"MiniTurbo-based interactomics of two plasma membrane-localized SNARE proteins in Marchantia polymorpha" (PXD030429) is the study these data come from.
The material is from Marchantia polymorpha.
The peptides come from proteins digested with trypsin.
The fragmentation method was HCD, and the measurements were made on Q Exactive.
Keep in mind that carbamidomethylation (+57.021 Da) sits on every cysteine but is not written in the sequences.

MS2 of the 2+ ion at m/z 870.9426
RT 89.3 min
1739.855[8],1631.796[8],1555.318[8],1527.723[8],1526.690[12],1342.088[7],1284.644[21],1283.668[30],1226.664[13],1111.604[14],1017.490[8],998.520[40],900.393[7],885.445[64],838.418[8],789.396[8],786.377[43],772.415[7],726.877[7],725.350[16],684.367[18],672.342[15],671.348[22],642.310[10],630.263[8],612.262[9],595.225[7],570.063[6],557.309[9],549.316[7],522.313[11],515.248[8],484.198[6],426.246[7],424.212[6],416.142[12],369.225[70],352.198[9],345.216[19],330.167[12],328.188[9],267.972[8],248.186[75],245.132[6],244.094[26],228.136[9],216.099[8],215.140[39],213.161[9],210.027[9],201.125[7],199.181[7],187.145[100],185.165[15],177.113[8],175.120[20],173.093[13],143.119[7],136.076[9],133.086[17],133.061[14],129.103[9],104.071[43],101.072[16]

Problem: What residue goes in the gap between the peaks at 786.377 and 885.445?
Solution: Between the peaks lies a gap of 99.068, matching valine (V), for which the residue mass is 99.068.

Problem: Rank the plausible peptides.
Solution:
  TIDQGDLLVDNSTPPR	99%

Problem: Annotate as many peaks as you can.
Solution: 187.15: a2, 369.23: y3, 885.45: y8, 786.38: y7, 998.52: y9, 215.14: b2, 1283.67: y12, 244.09: int(DQ), 671.35: y6, 175.12: y1, 725.35: b7-H2O, 101.07: imm Q, 185.17: int(LV-CO), 1111.60: y10, 416.14: int(DQGD), 330.17: b3, 352.20: y3-NH3, 557.31: y5, 213.16: int(LV), 612.26: b6-H2O, 328.19: int(LVD), 515.25: b5, 216.10: int(DQ-CO)

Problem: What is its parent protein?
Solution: Myb-like domain-containing protein (AXG93_1712s1700, A0A176VYY8), residues 398 to 413 (not unique: other genes encoding it, 1).

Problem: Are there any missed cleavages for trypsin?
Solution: It has none.

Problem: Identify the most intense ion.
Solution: m/z 187.145 is identified as a2, representing the first 2 residues (TI), charge 1+, minus CO.